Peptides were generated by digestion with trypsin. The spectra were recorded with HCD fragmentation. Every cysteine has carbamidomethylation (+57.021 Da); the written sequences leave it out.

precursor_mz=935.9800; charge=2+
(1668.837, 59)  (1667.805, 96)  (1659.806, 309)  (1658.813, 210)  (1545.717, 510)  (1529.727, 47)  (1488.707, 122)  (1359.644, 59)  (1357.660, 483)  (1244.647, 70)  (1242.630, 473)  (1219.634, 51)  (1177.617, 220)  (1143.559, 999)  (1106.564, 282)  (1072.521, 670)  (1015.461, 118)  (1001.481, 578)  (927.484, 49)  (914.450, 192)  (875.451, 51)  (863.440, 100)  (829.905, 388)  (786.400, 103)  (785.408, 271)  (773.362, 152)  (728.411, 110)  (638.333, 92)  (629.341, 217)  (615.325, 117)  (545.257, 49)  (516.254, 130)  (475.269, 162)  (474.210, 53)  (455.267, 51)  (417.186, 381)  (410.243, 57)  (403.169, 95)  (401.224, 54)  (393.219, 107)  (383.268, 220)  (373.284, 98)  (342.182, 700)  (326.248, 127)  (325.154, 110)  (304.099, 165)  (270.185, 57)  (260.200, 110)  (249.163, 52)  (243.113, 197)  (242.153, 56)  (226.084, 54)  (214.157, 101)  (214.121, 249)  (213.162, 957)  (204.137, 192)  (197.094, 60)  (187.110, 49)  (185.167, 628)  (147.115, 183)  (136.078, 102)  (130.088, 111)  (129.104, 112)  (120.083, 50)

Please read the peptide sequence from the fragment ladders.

Neutral mass 1869.945 Da (precursor m/z 935.9800, 2+).

The y-ion series, read from the C-terminus, with a start of 19.018 (water plus a proton):
y1 147.115: +128.097 = K
y2 204.137: +57.022 = G
y4 475.269: +271.132 = a gap consistent with D + R
y5 638.333: +163.064 = Y
y6 785.408: +147.075 = F
y7 914.450: +129.042 = E
y8 1001.481: +87.031 = S
y9 1072.521: +71.040 = A
y10 1143.559: +71.038 = A
y11 1242.630: +99.071 = V
y12 1357.660: +115.030 = D
y13 1488.707: +131.047 = M
y14 1545.717: +57.010 = G
y15 1658.813: +113.096 = L/I
Interval from the last y ion to the full peptide (MH+): 212.14 = a gap consistent with L/I + V

b ions in order from the N-terminus, measured from a proton (1.007):
b2 213.162: +212.155 = a gap consistent with L/I + V
b3 326.248: +113.086 = L/I
b4 383.268: +57.020 = G
b6 629.341: +246.073 = a gap consistent with D + M
b7 728.411: +99.070 = V

Result: [212.155 Da]LGMDVAASEFY[271.132 Da]GK, incomplete where a mass is shown. Read L as L or I.

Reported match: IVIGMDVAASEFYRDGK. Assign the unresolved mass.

IV accounts for the 212.155 gap (calc. 212.152).
RD accounts for the 271.132 gap (calc. 271.128).
Its calculated mass is 1869.929 Da, and the precursor gives 1869.945.

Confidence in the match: confident
Ions assigned:
1143.559: y10
213.162: b2
1072.521: y9
185.167: a2
1001.481: y8
1545.717: y14
1357.660: y12
1242.630: y11
829.905: y15^2+
417.186: internal-IGMD
1659.806: y15 isotope
785.408: y6
383.268: b4
629.341: b6
1658.813: y15
914.450: y7
204.137: y2
147.115: y1
304.099: internal-GMD
475.269: y4
773.362: y14^2+
326.248: b3
1488.707: y13
129.104: y1-H2O
130.088: y1-NH3
728.411: b7
136.078: imm. Y
403.169: internal-GMDV
638.333: y5
270.185: internal-VIG
242.153: internal-VAA
120.083: imm. F
187.110: y2-NH3